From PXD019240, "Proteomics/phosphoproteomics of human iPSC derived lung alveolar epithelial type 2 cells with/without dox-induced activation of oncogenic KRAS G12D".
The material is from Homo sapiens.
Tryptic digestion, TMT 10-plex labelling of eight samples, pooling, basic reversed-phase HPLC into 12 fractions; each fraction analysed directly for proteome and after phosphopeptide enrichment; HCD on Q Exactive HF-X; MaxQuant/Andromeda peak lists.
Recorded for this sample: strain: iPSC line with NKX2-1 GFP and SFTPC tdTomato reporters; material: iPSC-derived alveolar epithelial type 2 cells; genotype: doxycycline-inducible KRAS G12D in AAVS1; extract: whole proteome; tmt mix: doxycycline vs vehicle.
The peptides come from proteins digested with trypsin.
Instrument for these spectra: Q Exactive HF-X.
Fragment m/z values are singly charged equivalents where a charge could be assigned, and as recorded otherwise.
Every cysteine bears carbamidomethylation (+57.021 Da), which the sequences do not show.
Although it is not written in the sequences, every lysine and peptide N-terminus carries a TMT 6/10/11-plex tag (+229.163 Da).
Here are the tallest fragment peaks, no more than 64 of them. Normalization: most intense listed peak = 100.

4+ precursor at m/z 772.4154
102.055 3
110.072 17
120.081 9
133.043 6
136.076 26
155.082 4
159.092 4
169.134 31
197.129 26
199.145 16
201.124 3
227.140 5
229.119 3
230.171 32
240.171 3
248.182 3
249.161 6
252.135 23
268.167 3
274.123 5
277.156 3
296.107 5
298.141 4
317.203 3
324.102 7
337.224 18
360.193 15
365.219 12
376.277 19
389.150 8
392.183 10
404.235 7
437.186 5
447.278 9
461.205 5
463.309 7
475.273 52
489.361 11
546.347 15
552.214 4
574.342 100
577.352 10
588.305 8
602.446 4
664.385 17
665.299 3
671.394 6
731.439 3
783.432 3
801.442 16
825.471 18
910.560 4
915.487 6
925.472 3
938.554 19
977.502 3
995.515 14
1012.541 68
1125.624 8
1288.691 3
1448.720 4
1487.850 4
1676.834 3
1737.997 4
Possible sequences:
#1 SSAVPPGLPVYLDLCYIPNHSNSK: 99%
Calculated mass: 3085.6312 Da
Explained intensity: 87%
Bonds covered: 18 of 23
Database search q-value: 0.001
From protein: Microtubule-associated protein 1B (MAP1B, P46821)
Residues: 2347-2370
Species: Homo sapiens
Precursor neutral mass: 3085.632 Da
Order not fixed by the main ion series: P6-G7, P9-L12, D13-L14
Fragment assignments:
mz,ion
110.072,immonium H
133.043,immonium C(cam)
136.076,immonium Y
155.082,internal-PG
169.134,internal-VP-28
197.129,internal-VP
201.124,internal-LD-28
229.119,internal-LD
230.171,cleaved tag
249.161,internal-YL-28
252.135,internal-PPG
268.167,internal-AVP
274.123,internal-LC
277.156,internal-YL
296.107,internal-CY-28
317.203,b1
324.102,internal-CY
360.193,internal-PVY
365.219,internal-AVPP
376.277,y1
389.150,internal-DLC
392.183,internal-YLD
404.235,b2
437.186,internal-LCY
447.278,a3
463.309,y2
475.273,b3
546.347,a4
552.214,internal-DLCY
574.342,b4
577.352,y3
588.305,internal-PVYLD
664.385,y4
671.394,b5
783.432,y5-18
801.442,y5
825.471,b7
910.560,a8
915.487,y6
938.554,b8
995.515,y7-17
1012.541,y7
1125.624,y8
1288.691,y9
1448.720,y10
1676.834,y12